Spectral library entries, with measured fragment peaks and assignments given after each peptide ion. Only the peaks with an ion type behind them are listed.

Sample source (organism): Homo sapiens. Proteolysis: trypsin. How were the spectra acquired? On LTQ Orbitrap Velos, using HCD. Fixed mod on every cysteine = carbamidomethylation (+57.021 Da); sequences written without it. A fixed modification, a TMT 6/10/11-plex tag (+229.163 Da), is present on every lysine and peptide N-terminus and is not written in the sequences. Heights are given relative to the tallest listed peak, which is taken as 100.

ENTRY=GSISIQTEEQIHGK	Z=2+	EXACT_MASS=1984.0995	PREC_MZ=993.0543
  m/z (Th)   Relative        ion
  1498.810        5.2        y11
  1302.671       16.3        b10
  1274.677        9.8        a10
  1175.619       13.5     b9 13C
  1174.613       11.3         b9
  1069.582        4.8         y7
  1045.573       21.3         b8
  1027.560        5.1     b8-H2O
  1017.584        5.7         a8
   916.528       12.5         b7
   898.521        6.1     b7-H2O
   815.482       32.2         b6
   811.497        9.3         y5
   787.487        6.4         a6
   687.424       31.0         b5
   683.439       12.8         y4
   669.413        6.5     b5-H2O
   659.430       23.8         a5
   574.340       81.4         b4
   570.356       78.7         y3
   556.329       15.6     b4-H2O
   546.345       14.7         a4
   488.197        5.1 internal QTEE
   487.308       40.8         b3
   459.313       32.2         a3
   433.297       78.0         y2
   376.276       24.3         y1
   374.224       55.7         b2
   346.229       19.9         a2
   287.192       16.9         b1
   259.197        7.2         a1
   258.109        6.2 internal EQ
   242.150        5.7 internal IQ
   240.098        5.3 internal EQ-H2O
   230.170      100.0 cleaved tag
   110.071       47.7      Imm-H
   101.071        7.3      Imm-Q
$$$$
Certainty: 99%